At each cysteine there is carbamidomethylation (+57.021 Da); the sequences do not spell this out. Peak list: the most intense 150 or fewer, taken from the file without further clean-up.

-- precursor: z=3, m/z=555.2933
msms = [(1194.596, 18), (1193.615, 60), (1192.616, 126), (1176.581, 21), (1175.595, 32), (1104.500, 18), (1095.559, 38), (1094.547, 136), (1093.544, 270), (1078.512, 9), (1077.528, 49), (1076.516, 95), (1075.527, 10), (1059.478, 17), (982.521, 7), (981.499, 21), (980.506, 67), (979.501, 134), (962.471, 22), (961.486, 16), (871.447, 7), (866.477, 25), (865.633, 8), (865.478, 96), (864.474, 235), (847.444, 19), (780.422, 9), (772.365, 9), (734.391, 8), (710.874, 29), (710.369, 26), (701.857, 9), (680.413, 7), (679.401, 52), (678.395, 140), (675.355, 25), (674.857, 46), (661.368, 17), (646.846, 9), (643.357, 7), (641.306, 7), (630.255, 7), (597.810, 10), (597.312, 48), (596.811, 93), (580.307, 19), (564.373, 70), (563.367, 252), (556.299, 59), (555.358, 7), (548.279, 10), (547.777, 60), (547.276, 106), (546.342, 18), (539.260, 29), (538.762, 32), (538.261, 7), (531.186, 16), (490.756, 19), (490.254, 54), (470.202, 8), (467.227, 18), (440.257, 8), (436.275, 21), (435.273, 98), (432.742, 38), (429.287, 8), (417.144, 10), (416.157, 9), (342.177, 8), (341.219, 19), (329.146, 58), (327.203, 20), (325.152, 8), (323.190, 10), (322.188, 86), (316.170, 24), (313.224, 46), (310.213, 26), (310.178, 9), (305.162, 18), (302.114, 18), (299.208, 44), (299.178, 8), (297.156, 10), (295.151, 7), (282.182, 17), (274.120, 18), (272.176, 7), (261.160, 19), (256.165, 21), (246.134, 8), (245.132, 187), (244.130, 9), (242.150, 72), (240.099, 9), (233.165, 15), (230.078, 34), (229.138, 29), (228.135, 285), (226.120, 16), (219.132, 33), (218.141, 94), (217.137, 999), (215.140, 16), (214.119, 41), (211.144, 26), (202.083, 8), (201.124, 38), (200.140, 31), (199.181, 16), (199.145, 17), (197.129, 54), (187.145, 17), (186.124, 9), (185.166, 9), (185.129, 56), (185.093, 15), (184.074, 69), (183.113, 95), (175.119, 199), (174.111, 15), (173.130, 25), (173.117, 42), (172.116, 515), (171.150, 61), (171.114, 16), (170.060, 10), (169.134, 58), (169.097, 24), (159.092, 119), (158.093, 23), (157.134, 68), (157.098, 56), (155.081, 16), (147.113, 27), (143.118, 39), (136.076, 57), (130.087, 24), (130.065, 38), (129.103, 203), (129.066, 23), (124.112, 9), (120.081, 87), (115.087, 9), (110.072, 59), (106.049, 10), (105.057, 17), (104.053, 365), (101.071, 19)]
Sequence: MLAGVVNDWDKLFR
Chance of being right: 99%
Modifications: none | Chemical formula: C76H118N20O20S | Calculated monoisotopic mass: 1662.8552 Da | Error: +1.7 ppm | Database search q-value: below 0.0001 | From protein: S-adenosyl-L-methionine-dependent methyltransferase (NCU04904, Q7RZZ3) | Residues: 202-215 | Organism: Neurospora crassa
Peak annotations: {"101.071": "internal-AG-CO", "104.053": "imm(M)", "105.057": "imm(M) iso1", "120.081": "imm(F)", "129.066": "internal-AG", "129.103": "internal-GV-CO", "157.098": "internal-GV", "157.134": "internal-LA-CO", "158.093": "y1-NH3", "159.092": "imm(W)", "171.150": "internal-VV-CO", "175.119": "y1", "185.129": "internal-LA", "186.124": "internal-VN-CO", "199.145": "internal-VV", "202.083": "internal-ND-CO", "214.119": "internal-VN", "217.137": "a2", "218.141": "a2 iso1", "228.135": "internal-AGV", "229.138": "internal-AGV iso1", "230.078": "internal-ND", "233.165": "internal-LF-CO", "242.150": "internal-LAG", "244.130": "internal-DK", "245.132": "b2", "246.134": "b2 iso1", "256.165": "internal-GVV", "261.160": "internal-LF", "274.120": "internal-DW-CO", "302.114": "internal-DW", "305.162": "y2-NH3", "316.170": "b3", "322.188": "y2", "323.190": "y2 iso1", "327.203": "internal-AGVV", "329.146": "internal-VND", "341.219": "internal-LAGV", "416.157": "internal-NDW", "417.144": "internal-DWD", "432.742": "y6++", "435.273": "y3", "436.275": "y3 iso1", "490.254": "y7++", "490.756": "y7++ iso1", "531.186": "internal-NDWD", "538.762": "y8-NH3++", "539.260": "y8-NH3++ iso1", "546.342": "y4-NH3", "547.276": "y8++", "547.777": "y8++ iso1", "548.279": "y8++ iso2", "563.367": "y4", "564.373": "y4 iso1", "596.811": "y9++", "597.312": "y9++ iso1", "597.810": "y9++ iso2", "661.368": "y5-NH3", "674.857": "y11++", "675.355": "y11++ iso1", "678.395": "y5", "679.401": "y5 iso1", "701.857": "y12-NH3++", "710.369": "y12++", "710.874": "y12++ iso1", "847.444": "y6-NH3", "864.474": "y6", "865.478": "y6 iso1", "866.477": "y6 iso2", "961.486": "y7-H2O", "962.471": "y7-NH3", "979.501": "y7", "980.506": "y7 iso1", "1075.527": "y8-H2O", "1076.516": "y8-NH3", "1077.528": "y8-NH3 iso1", "1093.544": "y8", "1094.547": "y8 iso1", "1095.559": "y8 iso2", "1175.595": "y9-NH3", "1192.616": "y9", "1193.615": "y9 iso1"}

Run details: The sample analysed here came from Neurospora crassa. The sample: strain: FGSC 2489; genotype: wild type; medium: Vogel's salts, pre-grown on 2% sucrose; treatment: D-galacturonic acid + L-rhamnose; dose: 1 mM each; time: 2 minute. The peptides come from proteins digested with trypsin. Data acquired on Q Exactive.